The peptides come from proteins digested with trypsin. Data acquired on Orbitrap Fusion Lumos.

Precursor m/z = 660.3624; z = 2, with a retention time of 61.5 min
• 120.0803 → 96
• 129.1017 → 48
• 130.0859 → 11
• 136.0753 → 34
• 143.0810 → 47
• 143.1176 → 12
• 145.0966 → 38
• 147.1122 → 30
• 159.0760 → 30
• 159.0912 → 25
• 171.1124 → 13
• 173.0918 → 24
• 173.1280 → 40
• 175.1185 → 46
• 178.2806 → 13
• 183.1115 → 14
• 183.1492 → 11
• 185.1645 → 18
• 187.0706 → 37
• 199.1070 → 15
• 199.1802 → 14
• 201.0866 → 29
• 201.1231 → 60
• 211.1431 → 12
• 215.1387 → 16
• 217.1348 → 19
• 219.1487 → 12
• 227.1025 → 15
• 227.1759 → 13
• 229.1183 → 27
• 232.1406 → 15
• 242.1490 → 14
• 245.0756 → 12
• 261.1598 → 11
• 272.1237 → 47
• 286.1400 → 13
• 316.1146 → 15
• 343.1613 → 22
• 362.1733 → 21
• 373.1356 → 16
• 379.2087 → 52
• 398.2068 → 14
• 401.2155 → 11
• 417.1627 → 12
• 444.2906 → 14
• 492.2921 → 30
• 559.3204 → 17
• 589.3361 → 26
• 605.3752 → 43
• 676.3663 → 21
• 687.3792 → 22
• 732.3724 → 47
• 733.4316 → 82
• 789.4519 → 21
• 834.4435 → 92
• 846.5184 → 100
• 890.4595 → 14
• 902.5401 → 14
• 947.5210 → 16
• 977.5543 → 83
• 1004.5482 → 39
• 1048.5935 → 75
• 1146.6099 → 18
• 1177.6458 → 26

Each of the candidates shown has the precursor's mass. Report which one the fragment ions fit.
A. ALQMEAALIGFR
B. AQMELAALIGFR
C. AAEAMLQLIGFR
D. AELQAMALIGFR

Final answer: C, AAEAMLQLIGFR. b and y ions matched: 4 for A, 4 for B, 12 for C and 5 for D.

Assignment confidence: 0.99
What each peak is: 846.5184 = y7, 120.0803 = imm F, 977.5543 = y8, 733.4316 = y6, 1048.5935 = y9, 379.2087 = y3, 272.1237 = b3, 143.0810 = b2, 175.1185 = y1, 605.3752 = y5, 492.2921 = y4, 1177.6458 = y10, 343.1613 = b4